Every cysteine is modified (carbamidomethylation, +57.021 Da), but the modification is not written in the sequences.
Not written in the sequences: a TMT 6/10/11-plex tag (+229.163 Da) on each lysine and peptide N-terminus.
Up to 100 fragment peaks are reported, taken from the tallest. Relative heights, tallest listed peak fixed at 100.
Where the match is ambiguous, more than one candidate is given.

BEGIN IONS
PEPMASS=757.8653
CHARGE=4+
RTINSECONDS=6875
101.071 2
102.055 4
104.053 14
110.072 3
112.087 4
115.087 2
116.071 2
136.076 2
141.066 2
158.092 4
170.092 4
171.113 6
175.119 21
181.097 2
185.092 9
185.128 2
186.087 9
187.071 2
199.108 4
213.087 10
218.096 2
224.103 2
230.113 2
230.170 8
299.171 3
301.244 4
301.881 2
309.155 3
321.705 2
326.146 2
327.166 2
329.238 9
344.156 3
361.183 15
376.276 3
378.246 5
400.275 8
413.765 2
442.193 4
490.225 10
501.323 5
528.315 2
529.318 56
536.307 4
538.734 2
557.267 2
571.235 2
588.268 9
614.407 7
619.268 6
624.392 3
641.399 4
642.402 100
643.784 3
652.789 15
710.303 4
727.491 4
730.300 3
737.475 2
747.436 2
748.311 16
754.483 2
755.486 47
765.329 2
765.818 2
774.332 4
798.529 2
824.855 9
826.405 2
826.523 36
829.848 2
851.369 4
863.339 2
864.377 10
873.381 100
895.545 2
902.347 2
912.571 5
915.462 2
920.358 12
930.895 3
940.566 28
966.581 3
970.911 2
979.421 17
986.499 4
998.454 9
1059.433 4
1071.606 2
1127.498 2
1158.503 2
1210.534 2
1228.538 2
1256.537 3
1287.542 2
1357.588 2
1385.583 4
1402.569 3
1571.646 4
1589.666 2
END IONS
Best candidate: VAELLANMPDPTQDEVRGDEEEGER, 0.99
PTMs: only the fixed ones
Precursor mass error: +0.9 ppm
Backbone bonds with an ion: 23 of 24
Protein match: Ryanodine receptor 2 (Ryr2, E9Q401)
Position in protein: 4326-4350
Ions assigned:
175.119 y1
361.183 y3
181.097 y3 2+
490.225 y4
619.268 y5
748.311 y6
863.339 y7
920.358 y8
538.734 y9 2+
588.268 y10 2+
652.789 y11 2+
710.303 y12 2+
774.332 y13 2+
824.855 y14 2+
873.381 y15 2+
930.895 y16 2+
979.421 y17 2+
329.238 b1
400.275 b2
529.318 b3
642.402 b4
755.486 b5
826.523 b6
940.566 b7
1071.606 b8
158.092 y1-NH3
344.156 y3-NH3
730.300 y6-H2O
902.347 y8-H2O
1059.433 y9-NH3
1158.503 y10-NH3
1287.542 y11-NH3
643.784 y11-H2O 2+
1402.569 y12-NH3
765.329 y13-H2O 2+
765.818 y13-NH3 2+
864.377 y15-H2O 2+
970.911 y17-NH3 2+
624.392 b4-H2O
737.475 b5-H2O
301.244 a1
501.323 a3
614.407 a4
727.491 a5
798.529 a6
912.571 a7
171.113 internal PT-CO
185.092 internal PD-CO
185.128 internal LA
186.087 internal AN
187.071 internal EG
199.108 internal PT
213.087 internal PD
230.113 internal TQ
299.171 internal LAN
309.155 internal PTQ-H2O
327.166 internal PTQ
442.193 internal DPTQ
571.235 internal PTQDE
101.071 Imm-Q
102.055 Imm-E
104.053 Imm-M
112.087 Imm-R-NH3
230.170 whole tag

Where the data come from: Derived from Mus musculus. Conditions of this sample: material: heart; mixed conditions: sexes and strains or genotypes in one TMT set; fraction: 3. Proteins were subjected to digestion with trypsin. Peptides were fragmented with HCD and the spectra were recorded on Q Exactive HF.